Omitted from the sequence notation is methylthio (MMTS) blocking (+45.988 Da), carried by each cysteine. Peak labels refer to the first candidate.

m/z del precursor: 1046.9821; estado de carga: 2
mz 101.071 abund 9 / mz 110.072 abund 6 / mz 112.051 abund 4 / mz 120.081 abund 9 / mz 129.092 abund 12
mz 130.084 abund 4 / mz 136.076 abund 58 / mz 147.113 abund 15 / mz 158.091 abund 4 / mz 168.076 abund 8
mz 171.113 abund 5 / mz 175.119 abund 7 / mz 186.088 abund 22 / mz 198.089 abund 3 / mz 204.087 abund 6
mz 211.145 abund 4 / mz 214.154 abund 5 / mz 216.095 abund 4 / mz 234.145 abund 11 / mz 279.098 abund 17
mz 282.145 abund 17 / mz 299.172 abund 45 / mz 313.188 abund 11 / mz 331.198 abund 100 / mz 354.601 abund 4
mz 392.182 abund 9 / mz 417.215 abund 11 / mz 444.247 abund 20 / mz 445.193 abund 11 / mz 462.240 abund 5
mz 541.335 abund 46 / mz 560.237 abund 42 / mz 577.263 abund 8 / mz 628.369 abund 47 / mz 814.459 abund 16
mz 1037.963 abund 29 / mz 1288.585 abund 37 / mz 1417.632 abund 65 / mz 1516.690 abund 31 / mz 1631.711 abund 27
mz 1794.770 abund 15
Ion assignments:
- 101.071: a1
- 130.084: y1-NH3
- 136.076: immonium Y
- 147.113: y1
- 158.091: a2
- 168.076: b2-H2O
- 171.113: int. GL
- 186.088: b2
- 211.145: int. PL
- 234.145: y2
- 279.098: int. YD
- 282.145: b3-NH3
- 299.172: b3
- 313.188: y3-H2O
- 331.198: y3
- 392.182: int. LYD
- 462.240: b4
- 541.335: y5
- 560.237: b5-NH3
- 577.263: b5
- 628.369: y6
- 814.459: y8
- 1037.963: p-H2O++
- 1288.585: y12
- 1417.632: y13
- 1516.690: y14
- 1631.711: y15
- 1794.770: y16
Suggested sequence: QGLYDVEDDDESVSPLPSK [firm]
Chemical formula: C89H137N21O37 | Calculated mass: 2091.9484 Da | Share of listed intensity explained: 87% | Bonds covered: 12 of 18 | Species: Gallus gallus | Observed mass: 2091.950 Da

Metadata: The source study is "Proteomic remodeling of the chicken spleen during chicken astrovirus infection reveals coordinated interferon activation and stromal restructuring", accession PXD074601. The sample is from Gallus gallus. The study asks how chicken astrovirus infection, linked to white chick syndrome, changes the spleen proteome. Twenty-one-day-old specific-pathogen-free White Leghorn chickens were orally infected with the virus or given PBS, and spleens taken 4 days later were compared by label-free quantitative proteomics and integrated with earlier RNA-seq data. Proteins were proteolysed with trypsin. Run on Q Exactive.